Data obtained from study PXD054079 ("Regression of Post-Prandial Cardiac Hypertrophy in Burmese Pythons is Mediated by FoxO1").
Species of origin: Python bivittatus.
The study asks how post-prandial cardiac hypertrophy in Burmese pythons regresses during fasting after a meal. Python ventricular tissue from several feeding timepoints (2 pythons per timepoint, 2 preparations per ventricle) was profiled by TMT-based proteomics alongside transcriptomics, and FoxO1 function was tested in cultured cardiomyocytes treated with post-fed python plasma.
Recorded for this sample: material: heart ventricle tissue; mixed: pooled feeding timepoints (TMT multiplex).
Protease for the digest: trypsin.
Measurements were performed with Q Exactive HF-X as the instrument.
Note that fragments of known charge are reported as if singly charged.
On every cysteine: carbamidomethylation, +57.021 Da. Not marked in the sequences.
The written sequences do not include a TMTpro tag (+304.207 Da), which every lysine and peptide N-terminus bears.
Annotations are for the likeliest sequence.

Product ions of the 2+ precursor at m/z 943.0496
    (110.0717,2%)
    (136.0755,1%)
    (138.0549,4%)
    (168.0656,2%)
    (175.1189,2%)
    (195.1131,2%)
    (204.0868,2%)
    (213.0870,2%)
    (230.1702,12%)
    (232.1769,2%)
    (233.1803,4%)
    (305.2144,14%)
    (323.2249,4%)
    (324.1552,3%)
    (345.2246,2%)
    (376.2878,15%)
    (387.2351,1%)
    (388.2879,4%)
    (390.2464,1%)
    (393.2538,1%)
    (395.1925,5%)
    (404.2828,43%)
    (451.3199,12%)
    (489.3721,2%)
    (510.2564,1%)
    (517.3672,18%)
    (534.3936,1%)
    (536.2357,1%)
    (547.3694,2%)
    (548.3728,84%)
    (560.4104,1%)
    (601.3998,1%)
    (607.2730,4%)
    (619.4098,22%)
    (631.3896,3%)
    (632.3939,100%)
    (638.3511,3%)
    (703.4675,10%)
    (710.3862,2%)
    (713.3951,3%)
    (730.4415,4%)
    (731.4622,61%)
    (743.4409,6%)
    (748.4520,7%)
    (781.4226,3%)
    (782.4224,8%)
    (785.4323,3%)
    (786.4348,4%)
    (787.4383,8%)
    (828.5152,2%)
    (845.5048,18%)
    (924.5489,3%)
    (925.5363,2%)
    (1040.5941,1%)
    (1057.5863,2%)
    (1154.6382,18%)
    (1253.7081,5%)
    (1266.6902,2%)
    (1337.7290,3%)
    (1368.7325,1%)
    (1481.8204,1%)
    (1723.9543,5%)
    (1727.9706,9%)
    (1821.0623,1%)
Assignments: y1 451.32, y2 548.37, y3 619.41, y4 748.45, y5 845.50, y7 1057.59, y8 1154.64, y9 1253.71, y10 1368.73, y11 1481.82, b1 404.28, b2 517.37, b3 632.39, b4 731.46, b5 828.52, b7 1040.59, b9 1266.69, b10 1337.73, y3-H2O 601.40, y4-H2O 730.44, y6-H2O 924.55, b6-H2O 925.54, a1 376.29, a2 489.37, a4 703.47, int PP 195.11, int PD 213.09, int PPE 324.16, int PPEA 395.19, int PDPPE 536.24, int PDPPEA 607.27, whole tag 305.21
Peptide candidates:
1. VIDVPDPPEAPK [almost certain]
Mods: only the fixed ones
Formula: C74[13C]14H143N15[15N]4O25
Calculated monoisotopic mass: 1884.0854 Da
Mass error: -0.4 ppm
Matched intensity: 81%
Taxon: Python bivittatus
Measured neutral mass: 1884.085 Da